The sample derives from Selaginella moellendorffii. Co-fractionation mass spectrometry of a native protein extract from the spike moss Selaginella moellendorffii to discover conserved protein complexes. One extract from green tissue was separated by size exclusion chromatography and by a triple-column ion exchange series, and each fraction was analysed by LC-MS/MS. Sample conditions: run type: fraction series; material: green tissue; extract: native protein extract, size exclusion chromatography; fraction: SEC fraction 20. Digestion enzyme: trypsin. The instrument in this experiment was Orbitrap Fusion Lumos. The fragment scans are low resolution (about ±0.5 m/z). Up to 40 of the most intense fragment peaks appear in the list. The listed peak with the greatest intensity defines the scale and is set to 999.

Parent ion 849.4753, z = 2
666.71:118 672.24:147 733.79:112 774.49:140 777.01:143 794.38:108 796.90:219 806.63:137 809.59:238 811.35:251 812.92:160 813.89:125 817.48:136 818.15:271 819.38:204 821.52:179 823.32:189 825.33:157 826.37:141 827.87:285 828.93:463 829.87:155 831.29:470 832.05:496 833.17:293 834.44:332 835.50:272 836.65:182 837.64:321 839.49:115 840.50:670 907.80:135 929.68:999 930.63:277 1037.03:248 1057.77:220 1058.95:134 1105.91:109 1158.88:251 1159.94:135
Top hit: ELLALTKPGGGESGQIK - strong, 90%
Modified residues: none
Theoretical neutral mass: 1696.9359 Da
Precursor mass error: +0.1 ppm
Bonds covered: 4 of 16
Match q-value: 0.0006
Precursor neutral mass: 1696.936 Da
Ions assigned: 672.24 -> y14++; 840.50 -> precursor-H2O++; 929.68 -> y10; 930.63 -> y10 13C; 1057.77 -> y11; 1058.95 -> y11 13C; 1158.88 -> y12; 1159.94 -> y12 13C